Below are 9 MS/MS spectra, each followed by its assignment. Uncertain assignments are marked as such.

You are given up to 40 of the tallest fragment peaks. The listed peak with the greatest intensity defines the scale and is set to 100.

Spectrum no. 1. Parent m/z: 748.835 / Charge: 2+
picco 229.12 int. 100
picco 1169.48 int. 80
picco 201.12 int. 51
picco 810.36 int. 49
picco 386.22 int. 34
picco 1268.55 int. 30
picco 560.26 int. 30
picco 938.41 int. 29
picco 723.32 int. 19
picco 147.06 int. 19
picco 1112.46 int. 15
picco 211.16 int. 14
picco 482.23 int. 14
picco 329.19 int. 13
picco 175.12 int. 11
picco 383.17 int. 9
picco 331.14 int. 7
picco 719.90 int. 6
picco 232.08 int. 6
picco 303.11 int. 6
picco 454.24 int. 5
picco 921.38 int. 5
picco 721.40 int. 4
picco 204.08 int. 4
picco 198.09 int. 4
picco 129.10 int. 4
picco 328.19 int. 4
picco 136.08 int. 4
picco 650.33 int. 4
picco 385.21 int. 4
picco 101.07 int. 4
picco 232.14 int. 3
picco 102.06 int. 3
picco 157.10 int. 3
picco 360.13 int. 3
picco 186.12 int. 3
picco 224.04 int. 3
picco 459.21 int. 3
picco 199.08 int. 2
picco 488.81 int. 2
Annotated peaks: 101.07: imm. Q, 102.06: imm. E, 129.10: int(VG-CO), 136.08: imm. Y, 157.10: int(VG), 175.12: y1, 201.12: a2, 204.08: int(GC[+71.0371]-CO), 229.12: b2, 232.08: int(GC[+71.0371]), 232.14: y2, 303.11: int(C[+71.0371]Q), 328.19: b3, 329.19: y3, 331.14: int(VGC[+71.0371]), 360.13: int(GC[+71.0371]Q), 385.21: b4, 386.22: y4, 560.26: y5, 723.32: y6, 810.36: y7, 938.41: y8, 1112.46: y9, 1169.48: y10, 1268.55: y11
Potential peptides: {"VEVGC[+71.0371]QSYC[+71.0371]GPGR": "fairly high"}
Observed mass: 1495.655 Da

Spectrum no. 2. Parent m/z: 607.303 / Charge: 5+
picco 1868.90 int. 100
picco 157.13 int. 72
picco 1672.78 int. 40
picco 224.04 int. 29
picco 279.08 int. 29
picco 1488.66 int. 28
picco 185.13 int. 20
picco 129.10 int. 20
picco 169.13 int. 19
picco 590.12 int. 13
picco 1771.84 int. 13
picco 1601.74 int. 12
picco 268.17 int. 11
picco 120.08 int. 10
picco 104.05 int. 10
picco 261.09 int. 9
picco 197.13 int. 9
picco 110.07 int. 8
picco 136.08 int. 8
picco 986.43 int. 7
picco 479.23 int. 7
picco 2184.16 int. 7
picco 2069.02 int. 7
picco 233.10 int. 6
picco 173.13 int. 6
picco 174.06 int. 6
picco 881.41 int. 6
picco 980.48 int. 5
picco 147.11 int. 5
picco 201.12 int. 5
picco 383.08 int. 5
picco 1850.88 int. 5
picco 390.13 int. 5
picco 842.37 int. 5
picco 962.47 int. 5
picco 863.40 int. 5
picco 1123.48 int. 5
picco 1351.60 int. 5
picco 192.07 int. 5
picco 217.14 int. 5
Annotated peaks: 104.05: imm. M, 110.07: imm. H, 120.08: imm. F, 129.10: y1-H2O, 136.08: imm. Y, 147.11: y1, 157.13: a2, 169.13: int(VP-CO), 185.13: b2, 197.13: int(VP), 201.12: y2-NH3, 233.10: int(ME-CO), 261.09: int(ME), 268.17: int(PVA), 390.13: int(MEE), 479.23: y4, 842.37: y7, 986.43: y9, 1123.48: y10, 1351.60: y12, 1488.66: y13, 1601.74: y14, 1672.78: y15, 1771.84: y16, 1850.88: y17-H2O, 1868.90: y17, 2069.02: y19
Potential peptides: {"ALMEEYKVTVPVAIHLDHGSSFESC[+71.0371]AK": "fairly high"}
Observed mass: 3031.479 Da

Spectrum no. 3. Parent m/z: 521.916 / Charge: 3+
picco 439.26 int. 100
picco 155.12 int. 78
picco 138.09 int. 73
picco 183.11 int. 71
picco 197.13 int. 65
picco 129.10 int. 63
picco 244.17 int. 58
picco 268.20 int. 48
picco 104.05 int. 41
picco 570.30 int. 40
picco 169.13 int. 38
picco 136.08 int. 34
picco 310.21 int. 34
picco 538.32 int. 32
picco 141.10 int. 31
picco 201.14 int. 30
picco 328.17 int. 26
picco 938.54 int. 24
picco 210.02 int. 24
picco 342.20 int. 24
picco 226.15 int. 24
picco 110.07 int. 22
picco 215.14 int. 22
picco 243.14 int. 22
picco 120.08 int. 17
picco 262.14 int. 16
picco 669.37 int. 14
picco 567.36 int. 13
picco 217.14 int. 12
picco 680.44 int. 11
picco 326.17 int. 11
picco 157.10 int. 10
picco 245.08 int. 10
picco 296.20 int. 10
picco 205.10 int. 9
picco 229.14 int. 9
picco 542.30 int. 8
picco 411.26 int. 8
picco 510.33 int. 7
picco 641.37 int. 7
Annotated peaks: 104.05: imm. M, 110.07: imm. H, 129.10: y1-H2O, 136.08: imm. Y, 215.14: a2, 243.14: b2, 262.14: y2, 326.17: b3-H2O
Potential peptides: {"ELTMYLHDLADDK": "low"}
Observed mass: 1562.726 Da

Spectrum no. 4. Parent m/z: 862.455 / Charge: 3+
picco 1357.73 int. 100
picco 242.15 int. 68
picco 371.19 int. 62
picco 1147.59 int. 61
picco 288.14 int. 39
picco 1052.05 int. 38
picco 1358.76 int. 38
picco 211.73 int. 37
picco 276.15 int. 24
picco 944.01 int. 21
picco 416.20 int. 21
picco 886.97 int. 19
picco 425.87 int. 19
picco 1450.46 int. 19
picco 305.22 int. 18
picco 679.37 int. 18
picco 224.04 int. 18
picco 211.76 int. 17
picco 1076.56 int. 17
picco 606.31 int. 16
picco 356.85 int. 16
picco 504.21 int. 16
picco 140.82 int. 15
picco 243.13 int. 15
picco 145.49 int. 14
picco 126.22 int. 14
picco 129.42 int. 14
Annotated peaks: 242.15: b3, 243.13: int(IE), 276.15: y2, 288.14: int(IC[+71.0371]), 371.19: b4, 416.20: int(C[+71.0371]LQ), 606.31: y5, 679.37: y14(2+), 1076.56: y11, 1147.59: y12, 1357.73: y14
Potential peptides: {"AGIEITDIC[+71.0371]LQPLAAGSAALSKDEK": "fairly high"}
Observed mass: 2584.343 Da

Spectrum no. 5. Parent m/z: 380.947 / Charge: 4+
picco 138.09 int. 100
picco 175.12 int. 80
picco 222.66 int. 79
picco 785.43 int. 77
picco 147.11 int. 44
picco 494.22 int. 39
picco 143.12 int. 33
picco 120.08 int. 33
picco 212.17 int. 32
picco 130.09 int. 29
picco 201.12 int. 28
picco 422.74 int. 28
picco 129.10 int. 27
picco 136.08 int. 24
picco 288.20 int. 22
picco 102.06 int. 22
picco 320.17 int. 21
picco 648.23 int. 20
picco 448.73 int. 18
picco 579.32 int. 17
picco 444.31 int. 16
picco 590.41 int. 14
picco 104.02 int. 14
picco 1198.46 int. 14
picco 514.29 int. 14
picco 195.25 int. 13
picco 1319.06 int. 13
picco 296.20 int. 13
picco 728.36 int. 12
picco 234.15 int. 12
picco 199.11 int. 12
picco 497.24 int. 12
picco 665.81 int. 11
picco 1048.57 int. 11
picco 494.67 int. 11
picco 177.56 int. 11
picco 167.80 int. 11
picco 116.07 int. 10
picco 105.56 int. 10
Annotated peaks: 102.06: imm. E, 136.08: imm. Y, 175.12: y1, 222.66: y3(2+), 320.17: b2, 444.31: y3, 448.73: y7-H2O(2+), 494.22: b3, 785.43: y6
Potential peptides: {"RYC[+71.0371]LEPEDIRR": "fairly high"}
Observed mass: 1519.759 Da

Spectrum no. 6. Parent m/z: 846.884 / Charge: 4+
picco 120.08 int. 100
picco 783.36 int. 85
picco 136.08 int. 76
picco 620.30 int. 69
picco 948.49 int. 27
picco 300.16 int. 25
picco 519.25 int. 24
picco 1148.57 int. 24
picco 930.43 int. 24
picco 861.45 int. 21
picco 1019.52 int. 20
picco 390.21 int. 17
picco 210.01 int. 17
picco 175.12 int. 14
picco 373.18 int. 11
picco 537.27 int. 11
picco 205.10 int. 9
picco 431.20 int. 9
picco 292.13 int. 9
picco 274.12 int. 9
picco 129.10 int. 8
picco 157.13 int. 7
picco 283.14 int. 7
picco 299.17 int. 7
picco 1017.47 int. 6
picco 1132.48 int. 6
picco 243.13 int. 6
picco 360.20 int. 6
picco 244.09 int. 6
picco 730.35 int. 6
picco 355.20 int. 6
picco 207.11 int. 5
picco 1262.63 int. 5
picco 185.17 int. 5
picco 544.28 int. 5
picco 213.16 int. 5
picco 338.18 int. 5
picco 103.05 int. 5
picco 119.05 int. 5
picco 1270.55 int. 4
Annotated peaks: 120.08: imm. F, 136.08: imm. Y, 175.12: y1, 185.17: int(VL-CO), 205.10: b2, 213.16: int(VL), 243.13: int(LE), 244.09: int(EN), 274.12: b3-H2O, 292.13: b3, 373.18: b4-H2O, 390.21: y3, 519.25: y4, 620.30: y5, 730.35: b7-NH3, 783.36: y6, 930.43: y7, 1017.47: y8, 1132.48: y9
Potential peptides: {"FGSVLENVVVDEDTREANYDDSFYTENTR": "fairly high"}
Monoisotopic mass: 3383.5066 Da
Backbone bonds with an ion: 10 of 28
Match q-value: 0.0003
Observed mass: 3383.507 Da

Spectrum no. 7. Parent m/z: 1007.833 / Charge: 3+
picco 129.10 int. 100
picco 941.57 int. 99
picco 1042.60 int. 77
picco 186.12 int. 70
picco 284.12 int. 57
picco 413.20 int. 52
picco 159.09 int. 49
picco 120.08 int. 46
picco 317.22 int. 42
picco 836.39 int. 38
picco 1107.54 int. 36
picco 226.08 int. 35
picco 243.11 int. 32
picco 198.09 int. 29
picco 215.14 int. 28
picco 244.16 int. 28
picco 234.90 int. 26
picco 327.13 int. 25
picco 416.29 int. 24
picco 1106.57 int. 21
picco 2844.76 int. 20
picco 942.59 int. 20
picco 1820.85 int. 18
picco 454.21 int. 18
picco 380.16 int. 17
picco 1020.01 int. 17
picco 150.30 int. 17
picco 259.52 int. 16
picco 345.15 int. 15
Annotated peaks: 159.09: imm. W, 198.09: a2, 226.08: b2, 284.12: int(PGE), 317.22: y3, 380.16: b4, 413.20: int(PSLD), 416.29: y4, 941.57: y9, 1042.60: y10
Potential peptides: {"[-17.0265]-QNPGEVC[+71.0371]PAKWEEGGETLTPSLDLVGKI": "low"}
Observed mass: 3020.477 Da

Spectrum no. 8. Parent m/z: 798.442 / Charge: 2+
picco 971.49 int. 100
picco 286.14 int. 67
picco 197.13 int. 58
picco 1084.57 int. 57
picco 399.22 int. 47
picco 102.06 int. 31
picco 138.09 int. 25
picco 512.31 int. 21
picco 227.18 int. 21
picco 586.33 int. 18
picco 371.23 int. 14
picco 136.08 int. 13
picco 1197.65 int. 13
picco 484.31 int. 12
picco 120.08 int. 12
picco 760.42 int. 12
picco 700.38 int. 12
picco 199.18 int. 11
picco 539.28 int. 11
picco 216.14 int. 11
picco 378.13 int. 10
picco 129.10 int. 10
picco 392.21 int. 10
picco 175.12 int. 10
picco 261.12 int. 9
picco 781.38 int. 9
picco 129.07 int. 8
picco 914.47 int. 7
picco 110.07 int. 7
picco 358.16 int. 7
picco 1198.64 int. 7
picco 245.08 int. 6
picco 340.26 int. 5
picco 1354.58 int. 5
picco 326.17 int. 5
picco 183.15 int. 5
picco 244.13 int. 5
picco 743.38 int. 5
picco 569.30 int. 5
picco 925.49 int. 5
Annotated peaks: 175.12: y1, 199.18: int(LL-CO), 227.18: int(LL), 286.14: b3, 340.26: int(LLL), 371.23: a4, 399.22: b4, 484.31: a5, 512.31: b5, 569.30: y6-NH3, 586.33: y6, 700.38: y7, 914.47: y9, 971.49: y10, 1084.57: y11, 1197.65: y12
Potential peptides: {"GDLLLIGDVNPGGTVR": "high"}
Monoisotopic mass: 1594.8679 Da
Backbone bonds with an ion: 8 of 15
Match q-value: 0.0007
Observed mass: 1594.869 Da

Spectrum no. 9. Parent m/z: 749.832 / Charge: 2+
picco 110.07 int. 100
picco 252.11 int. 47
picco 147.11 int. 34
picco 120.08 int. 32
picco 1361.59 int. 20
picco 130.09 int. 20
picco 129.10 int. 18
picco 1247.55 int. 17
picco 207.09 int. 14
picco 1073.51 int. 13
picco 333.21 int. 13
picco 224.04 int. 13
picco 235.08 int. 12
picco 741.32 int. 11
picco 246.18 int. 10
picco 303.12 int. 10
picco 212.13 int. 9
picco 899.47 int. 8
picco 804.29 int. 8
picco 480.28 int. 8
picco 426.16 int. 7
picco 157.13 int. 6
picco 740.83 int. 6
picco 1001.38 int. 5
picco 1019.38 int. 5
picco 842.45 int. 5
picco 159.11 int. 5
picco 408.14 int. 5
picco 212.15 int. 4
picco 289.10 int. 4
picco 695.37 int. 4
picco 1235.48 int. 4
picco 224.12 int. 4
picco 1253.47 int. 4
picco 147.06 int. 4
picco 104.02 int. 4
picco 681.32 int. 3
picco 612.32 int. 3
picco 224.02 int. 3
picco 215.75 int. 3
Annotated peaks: 110.07: imm. H, 120.08: imm. F, 129.10: y1-H2O, 130.09: y1-NH3, 147.11: y1, 224.12: a2, 235.08: b2-NH3, 246.18: y2, 252.11: b2, 289.10: int(NC[+71.0371]), 333.21: y3, 408.14: b3-H2O, 426.16: b3, 480.28: y4, 695.37: y7, 740.83: precursor-H2O(2+), 741.32: precursor-NH3(2+), 804.29: b6, 842.45: y8, 899.47: y9, 1001.38: b9-H2O, 1019.38: b9, 1073.51: y10, 1235.48: b11-H2O, 1247.55: y11, 1253.47: b11, 1361.59: y12
Potential peptides: {"HNC[+71.0371]C[+71.0371]GFGGTFSVK": "fairly high"}
Observed mass: 1497.649 Da

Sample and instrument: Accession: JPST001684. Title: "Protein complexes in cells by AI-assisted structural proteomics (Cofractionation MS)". Species sampled: Bacillus subtilis subsp. subtilis str. 168. Proteolytic enzyme: trypsin. The mass spectrometer was Q Exactive.